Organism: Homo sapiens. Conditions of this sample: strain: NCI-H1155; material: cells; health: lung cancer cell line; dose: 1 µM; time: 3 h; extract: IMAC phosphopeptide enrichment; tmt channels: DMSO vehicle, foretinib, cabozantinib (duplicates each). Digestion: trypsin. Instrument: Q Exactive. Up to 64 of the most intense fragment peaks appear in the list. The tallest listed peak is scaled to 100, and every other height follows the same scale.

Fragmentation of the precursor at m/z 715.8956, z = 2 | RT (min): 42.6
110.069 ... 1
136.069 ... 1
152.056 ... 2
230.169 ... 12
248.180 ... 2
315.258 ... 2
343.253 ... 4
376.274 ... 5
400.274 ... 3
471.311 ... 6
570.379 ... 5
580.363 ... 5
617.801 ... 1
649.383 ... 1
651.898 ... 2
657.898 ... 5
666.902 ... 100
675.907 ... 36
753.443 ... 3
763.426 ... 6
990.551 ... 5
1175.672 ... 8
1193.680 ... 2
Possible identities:
1. (+229.16)-LGAVGGS(+79.97)GFK(+229.16), 99%
PTMs: a TMT 6/10/11-plex tag on the N-terminus, phosphorylation on S7 and a TMT 6/10/11-plex tag on K10 | Molecular formula: C56[13C]8H106N13[15N]2O19P | Precursor mass error: +2.1 ppm | Intensity explained: 72% | Bonds covered: 6 of 9 | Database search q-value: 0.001 | Protein's organism: Homo sapiens
Peak identities: y1 (376.274); y3 (580.363); b1 (343.253); b2 (400.274); b3 (471.311); b4 (570.379); y4-H3PO4 (649.383); y6-H3PO4 (763.426); y9-H3PO4 (990.551); b7-H3PO4 (753.443); a1 (315.258); precursor-H3PO4^2+ (666.902); tag ion (230.169)